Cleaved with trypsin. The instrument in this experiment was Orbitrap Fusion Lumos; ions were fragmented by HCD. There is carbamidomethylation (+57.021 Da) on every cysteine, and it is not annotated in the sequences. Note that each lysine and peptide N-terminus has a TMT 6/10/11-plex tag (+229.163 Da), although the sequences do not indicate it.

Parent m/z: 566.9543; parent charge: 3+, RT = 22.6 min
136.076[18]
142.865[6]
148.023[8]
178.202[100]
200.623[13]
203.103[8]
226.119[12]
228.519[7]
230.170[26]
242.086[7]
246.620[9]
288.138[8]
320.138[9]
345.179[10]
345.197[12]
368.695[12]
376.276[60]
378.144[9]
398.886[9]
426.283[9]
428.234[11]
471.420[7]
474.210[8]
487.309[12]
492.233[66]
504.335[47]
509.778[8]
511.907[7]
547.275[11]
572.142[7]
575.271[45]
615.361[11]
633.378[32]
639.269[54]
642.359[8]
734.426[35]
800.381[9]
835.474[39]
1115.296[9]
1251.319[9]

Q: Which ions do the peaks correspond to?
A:
y1 +K: 376.276
y2 +Q: 504.335
y3 +E: 633.378
y4 +T: 734.426
y5 +T: 835.474
b1 +D: 345.197
b2 +M(+15.99): 492.233
b3 +M(+15.99): 639.269
y2-NH3: 487.309
y3-H2O: 615.361
b2-CH4SO: 428.234
b3-CH4SO: 575.271
b5-CH4SO: 800.381
internal TT: 203.103
internal PQ: 226.119
whole tag: 230.170

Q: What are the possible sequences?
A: DM(+15.99)M(+15.99)PQTTEQK (confidence 99%)

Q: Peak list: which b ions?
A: b1, b2 and b3.

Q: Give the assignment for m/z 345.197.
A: The ion observed at m/z 345.197 is b1. It represents the first residue (D), charge 1+.